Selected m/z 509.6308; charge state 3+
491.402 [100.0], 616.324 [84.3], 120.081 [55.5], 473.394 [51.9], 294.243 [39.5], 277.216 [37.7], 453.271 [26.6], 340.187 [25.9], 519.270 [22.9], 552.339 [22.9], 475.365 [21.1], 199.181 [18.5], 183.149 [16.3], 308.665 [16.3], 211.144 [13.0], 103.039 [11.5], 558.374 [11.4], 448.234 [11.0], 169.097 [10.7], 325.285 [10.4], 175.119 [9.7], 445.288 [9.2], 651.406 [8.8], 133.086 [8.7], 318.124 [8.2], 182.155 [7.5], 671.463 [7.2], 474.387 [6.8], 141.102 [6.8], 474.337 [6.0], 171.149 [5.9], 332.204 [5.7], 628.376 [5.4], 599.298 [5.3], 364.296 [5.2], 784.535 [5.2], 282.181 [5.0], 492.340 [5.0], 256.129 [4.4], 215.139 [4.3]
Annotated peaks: 120.081 is imm F, 141.102 is int. PA-CO, 169.097 is int. PA, 175.119 is y1, 183.149 is a2, 211.144 is b2, 282.181 is int. LPA, 308.665 is y5(2+), 318.124 is y2-NH3, 340.187 is b3, 448.234 is y3, 453.271 is b4, 519.270 is y4, 552.339 is b5, 599.298 is y5-NH3, 616.324 is y5, 651.406 is b6
Best hit: PIELVVFLPALC[Carbamidomethyl]R
Chance of being right: 99%
Modified residues: carbamidomethylation on C12 | Formula: C72H119N17O17S | Monoisotopic mass: 1525.8691 Da | Mass error: +1.0 ppm | Matched intensity: 47% | Organism: Homo sapiens | Residues the ladder does not order: P1-I2, F7-L8, L11-C12

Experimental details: The sample originates from Homo sapiens. The sample: strain: HUVEC (primary human umbilical vein endothelial cells); material: endothelial cells; treatment: interleukin 1-beta; extract: nuclear protein fraction; method: label-free DDA, Q Exactive. The data were collected using HCD fragmentation.